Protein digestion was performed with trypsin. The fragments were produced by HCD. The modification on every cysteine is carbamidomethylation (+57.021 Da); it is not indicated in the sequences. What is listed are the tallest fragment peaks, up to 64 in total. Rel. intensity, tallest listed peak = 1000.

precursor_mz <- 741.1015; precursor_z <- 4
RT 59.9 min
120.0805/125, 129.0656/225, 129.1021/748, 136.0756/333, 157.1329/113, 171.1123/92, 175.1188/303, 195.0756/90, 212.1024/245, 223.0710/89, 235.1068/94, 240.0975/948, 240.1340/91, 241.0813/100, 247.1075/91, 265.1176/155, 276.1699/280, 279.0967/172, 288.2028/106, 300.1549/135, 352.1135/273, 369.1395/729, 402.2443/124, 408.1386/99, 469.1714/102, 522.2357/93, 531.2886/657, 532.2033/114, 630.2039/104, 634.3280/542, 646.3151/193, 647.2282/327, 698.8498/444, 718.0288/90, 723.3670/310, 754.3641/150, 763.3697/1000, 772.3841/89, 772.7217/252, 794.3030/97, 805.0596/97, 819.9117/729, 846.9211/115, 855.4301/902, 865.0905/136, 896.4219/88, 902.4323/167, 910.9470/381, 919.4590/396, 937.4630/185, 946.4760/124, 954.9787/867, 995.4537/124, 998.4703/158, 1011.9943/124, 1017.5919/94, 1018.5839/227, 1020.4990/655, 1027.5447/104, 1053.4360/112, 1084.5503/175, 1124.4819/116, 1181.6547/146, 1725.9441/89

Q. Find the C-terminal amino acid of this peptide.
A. Arginine (R)

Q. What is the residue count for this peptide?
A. Residue count: 24.

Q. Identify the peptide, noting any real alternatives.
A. [Gln->pyro-Glu]-QQEYDFKMAQALEELRSQHDEQVR, probability 99%

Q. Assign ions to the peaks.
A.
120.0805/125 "immonium F", 129.0656/225 "none", 129.1021/748 "none", 136.0756/333 "immonium Y", 157.1329/113 "none", 171.1123/92 "none", 175.1188/303 "y1", 195.0756/90 "none", 212.1024/245 "a2", 223.0710/89 "b2-NH3", 235.1068/94 "none", 240.0975/948 "b2", 240.1340/91 "none", 241.0813/100 "none", 247.1075/91 "none", 265.1176/155 "none", 276.1699/280 "internal-FK", 279.0967/172 "internal-YD", 288.2028/106 "none", 300.1549/135 "none", 352.1135/273 "b3-NH3", 369.1395/729 "b3", 402.2443/124 "y3", 408.1386/99 "internal-EYD", 469.1714/102 "none", 522.2357/93 "internal-DFKM", 531.2886/657 "y4", 532.2033/114 "b4", 630.2039/104 "b5-NH3", 634.3280/542 "y10++", 646.3151/193 "y5", 647.2282/327 "b5", 698.8498/444 "y11++", 718.0288/90 "none", 723.3670/310 "y18+++", 754.3641/150 "y12-H2O++", 763.3697/1000 "y12++", 772.3841/89 "y19+++", 772.7217/252 "none", 794.3030/97 "b6", 805.0596/97 "none", 819.9117/729 "y13++", 846.9211/115 "y14-NH3++", 855.4301/902 "y14++", 865.0905/136 "y21+++", 896.4219/88 "none", 902.4323/167 "none", 910.9470/381 "y15-NH3++", 919.4590/396 "y15++", 937.4630/185 "none", 946.4760/124 "none", 954.9787/867 "y16++", 995.4537/124 "none", 998.4703/158 "y8", 1011.9943/124 "y17-NH3++", 1017.5919/94 "none", 1018.5839/227 "none", 1020.4990/655 "y17++", 1027.5447/104 "none", 1053.4360/112 "b8", 1084.5503/175 "y18++", 1124.4819/116 "none", 1181.6547/146 "none", 1725.9441/89 "none"

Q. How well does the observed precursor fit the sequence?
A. The error is +1.6 ppm, given a calculated m/z of 741.1003.

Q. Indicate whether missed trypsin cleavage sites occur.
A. The chain stayed uncut after K7 and R16, which makes 2.

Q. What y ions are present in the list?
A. y1, y3, y4, y5, y8, y10, y11, y12, y13, y14, y15, y16, y17, y18, y19 and y21.

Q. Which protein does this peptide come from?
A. Lamin-B2 (LMNB2, Q03252), residues 249 to 272.